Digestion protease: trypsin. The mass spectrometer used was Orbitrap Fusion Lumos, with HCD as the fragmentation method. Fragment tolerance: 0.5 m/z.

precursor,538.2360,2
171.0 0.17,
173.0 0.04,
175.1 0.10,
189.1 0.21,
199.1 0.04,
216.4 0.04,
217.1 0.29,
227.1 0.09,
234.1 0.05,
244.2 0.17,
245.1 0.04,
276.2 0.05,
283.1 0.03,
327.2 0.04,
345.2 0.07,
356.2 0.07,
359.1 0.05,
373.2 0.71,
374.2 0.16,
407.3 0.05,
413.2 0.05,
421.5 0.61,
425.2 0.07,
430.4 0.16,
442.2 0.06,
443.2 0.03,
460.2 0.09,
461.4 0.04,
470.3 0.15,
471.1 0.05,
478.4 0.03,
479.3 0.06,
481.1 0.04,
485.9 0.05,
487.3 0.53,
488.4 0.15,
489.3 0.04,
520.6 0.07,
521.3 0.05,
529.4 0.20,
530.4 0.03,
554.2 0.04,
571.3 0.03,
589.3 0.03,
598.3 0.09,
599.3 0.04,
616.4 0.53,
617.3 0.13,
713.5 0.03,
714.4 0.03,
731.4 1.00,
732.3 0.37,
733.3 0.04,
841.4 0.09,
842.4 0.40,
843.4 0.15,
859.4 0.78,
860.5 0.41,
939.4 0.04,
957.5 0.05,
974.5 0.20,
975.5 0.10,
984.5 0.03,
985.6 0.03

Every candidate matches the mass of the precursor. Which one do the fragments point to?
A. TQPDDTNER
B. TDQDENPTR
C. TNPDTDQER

B: TDQDENPTR. Ion matches (b and y): 5 for A, 14 for B and 7 for C.

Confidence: very high
Fragment annotation: 175.1 -> y1, 276.2 -> y2, 373.2 -> y3, 487.3 -> y4, 244.2 -> y4(2+), 616.4 -> y5, 731.4 -> y6, 859.4 -> y7, 430.4 -> y7(2+), 974.5 -> y8, 217.1 -> b2, 345.2 -> b3, 460.2 -> b4, 589.3 -> b5, 356.2 -> y3-NH3, 470.3 -> y4-NH3, 598.3 -> y5-H2O, 841.4 -> y7-H2O, 842.4 -> y7-NH3, 957.5 -> y8-NH3, 199.1 -> b2-H2O, 327.2 -> b3-H2O, 442.2 -> b4-H2O, 571.3 -> b5-H2O, 189.1 -> a2, 529.4 -> precursor-H2O(2+), 374.2 -> y3 iso1, 471.1 -> y4-NH3 iso1, 488.4 -> y4 iso1, 617.3 -> y5 iso1, 732.3 -> y6 iso1, 843.4 -> y7-NH3 iso1, 860.5 -> y7 iso1, 975.5 -> y8 iso1